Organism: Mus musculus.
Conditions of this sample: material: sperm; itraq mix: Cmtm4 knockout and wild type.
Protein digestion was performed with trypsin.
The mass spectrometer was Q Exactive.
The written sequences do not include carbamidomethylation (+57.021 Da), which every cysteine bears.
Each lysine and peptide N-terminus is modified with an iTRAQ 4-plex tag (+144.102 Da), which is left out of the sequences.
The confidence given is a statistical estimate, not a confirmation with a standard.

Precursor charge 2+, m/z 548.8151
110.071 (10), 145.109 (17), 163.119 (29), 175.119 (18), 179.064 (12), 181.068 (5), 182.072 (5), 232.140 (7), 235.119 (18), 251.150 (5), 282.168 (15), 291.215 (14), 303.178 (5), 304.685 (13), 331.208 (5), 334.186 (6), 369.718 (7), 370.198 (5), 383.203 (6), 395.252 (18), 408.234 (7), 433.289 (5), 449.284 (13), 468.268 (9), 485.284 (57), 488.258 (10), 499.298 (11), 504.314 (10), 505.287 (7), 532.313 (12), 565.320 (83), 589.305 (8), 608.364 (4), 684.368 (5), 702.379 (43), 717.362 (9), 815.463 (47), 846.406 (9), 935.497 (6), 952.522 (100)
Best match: HLHPHVGR
How sure: very high, 99%
Alternative assignments: nothing close
Elemental formula: C46[13C]3H77N18[15N]O10; Theoretical neutral mass: 1095.6172 Da; Mass error: -1.4 ppm; Share of listed intensity explained: 49%; Source protein: Stabilizer of axonemal microtubules 4 (Saxo4, Q148A4); Protein positions: 398-405; Taxon: Mus musculus
Identified fragments: 565.320 y5, 815.463 y7, 702.379 y6, 235.119 internal HP, 175.119 y1, 395.252 b2, 145.109 whole tag, 282.168 b1, 532.313 b3, 504.314 a3, 110.071 immonium H, 468.268 y4, 408.234 y7^2, 232.140 y2, 334.186 internal PHV, 331.208 y3, 251.150 internal LH